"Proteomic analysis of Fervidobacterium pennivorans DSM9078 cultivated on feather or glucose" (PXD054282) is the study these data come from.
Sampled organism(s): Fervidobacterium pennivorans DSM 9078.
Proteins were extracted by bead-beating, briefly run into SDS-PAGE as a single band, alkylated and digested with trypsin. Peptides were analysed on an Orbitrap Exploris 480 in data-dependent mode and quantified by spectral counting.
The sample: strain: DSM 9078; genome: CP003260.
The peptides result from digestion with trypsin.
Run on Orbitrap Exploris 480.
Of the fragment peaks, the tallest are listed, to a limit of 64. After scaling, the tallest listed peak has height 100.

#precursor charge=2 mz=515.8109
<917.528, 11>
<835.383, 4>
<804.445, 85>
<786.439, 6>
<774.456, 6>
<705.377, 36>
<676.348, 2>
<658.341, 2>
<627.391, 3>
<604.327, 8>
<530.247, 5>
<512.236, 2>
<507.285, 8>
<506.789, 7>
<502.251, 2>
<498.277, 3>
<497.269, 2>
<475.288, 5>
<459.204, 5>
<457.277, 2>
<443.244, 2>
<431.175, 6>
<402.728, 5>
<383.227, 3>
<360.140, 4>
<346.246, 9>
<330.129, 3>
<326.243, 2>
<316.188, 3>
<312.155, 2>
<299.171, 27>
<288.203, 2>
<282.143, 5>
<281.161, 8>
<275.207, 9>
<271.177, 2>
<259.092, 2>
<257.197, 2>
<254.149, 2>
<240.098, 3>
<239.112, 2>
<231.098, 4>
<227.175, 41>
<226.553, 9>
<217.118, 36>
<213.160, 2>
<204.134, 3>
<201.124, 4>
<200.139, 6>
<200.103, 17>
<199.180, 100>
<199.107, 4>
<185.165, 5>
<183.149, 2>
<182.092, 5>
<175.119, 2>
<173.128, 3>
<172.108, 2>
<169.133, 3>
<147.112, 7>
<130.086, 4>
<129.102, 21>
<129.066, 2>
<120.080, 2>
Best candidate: LIVTEEAKK
Certainty: 99%
Modified residues: none
Calculated monoisotopic mass: 1029.6070 Da
Precursor error: +0.2 ppm
Share of listed intensity explained: 66%
Bonds covered: 8 of 8
Source protein: DUF3798 domain-containing protein (Ferpe_1690, H9UE05)
Protein positions: 330-338
Organism: Fervidobacterium pennivorans
Precursor neutral mass: 1029.607 Da
What each peak is:
m/z 129.102: y1-H2O
m/z 130.086: y1-NH3
m/z 147.112: y1
m/z 173.128: VT-CO internal
m/z 185.165: IV-CO internal
m/z 199.180: a2
m/z 200.139: AK internal
m/z 201.124: VT internal
m/z 213.160: IV internal
m/z 227.175: b2
m/z 231.098: TE internal
m/z 257.197: y2-H2O
m/z 259.092: EE internal
m/z 275.207: y2
m/z 326.243: b3
m/z 330.129: EEA internal
m/z 346.246: y3
m/z 360.140: TEE internal
m/z 402.728: y7(2+)
m/z 431.175: TEEA internal
m/z 457.277: y4-H2O
m/z 475.288: y4
m/z 604.327: y5
m/z 705.377: y6
m/z 786.439: y7-H2O
m/z 804.445: y7
m/z 917.528: y8